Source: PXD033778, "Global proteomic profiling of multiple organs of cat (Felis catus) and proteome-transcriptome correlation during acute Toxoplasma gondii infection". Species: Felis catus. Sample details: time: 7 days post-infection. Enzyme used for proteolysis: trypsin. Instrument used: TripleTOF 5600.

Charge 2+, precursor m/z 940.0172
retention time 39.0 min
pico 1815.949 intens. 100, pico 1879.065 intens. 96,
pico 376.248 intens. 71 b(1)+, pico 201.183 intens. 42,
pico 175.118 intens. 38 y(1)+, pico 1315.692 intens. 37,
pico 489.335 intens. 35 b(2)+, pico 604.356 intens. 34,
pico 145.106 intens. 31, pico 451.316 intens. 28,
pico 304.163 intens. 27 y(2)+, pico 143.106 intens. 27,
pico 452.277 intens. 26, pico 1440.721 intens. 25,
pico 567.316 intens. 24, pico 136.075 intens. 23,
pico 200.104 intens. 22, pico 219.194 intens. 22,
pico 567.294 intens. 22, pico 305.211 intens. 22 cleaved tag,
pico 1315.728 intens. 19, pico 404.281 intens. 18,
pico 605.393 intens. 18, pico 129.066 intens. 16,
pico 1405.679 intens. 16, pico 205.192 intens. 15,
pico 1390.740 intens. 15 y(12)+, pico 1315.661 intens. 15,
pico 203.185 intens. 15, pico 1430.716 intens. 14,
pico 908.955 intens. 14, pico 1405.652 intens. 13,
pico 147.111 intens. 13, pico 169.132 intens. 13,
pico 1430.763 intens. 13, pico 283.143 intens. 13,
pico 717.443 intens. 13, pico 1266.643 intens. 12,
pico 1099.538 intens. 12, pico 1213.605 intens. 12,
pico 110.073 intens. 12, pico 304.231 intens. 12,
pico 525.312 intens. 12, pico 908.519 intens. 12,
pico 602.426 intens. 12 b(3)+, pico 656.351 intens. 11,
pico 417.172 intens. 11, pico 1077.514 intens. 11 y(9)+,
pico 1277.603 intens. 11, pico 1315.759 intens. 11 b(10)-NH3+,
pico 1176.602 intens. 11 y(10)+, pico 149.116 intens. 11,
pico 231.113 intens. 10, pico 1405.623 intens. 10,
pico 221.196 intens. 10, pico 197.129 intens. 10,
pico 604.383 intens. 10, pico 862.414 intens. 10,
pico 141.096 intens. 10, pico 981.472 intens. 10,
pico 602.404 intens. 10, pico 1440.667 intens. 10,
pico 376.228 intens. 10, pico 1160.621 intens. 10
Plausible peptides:
#1 (itraq8)-ALLTVTTQISQDER: 0.99
Modified residues: an iTRAQ 8-plex tag on the N-terminus; Molecular formula: C73[13C]7H139N22[15N]O28; Calculated monoisotopic mass: 1878.0365 Da; Bond coverage: 7 of 13; Organism: Felis catus; Order taken from the database: T6-D12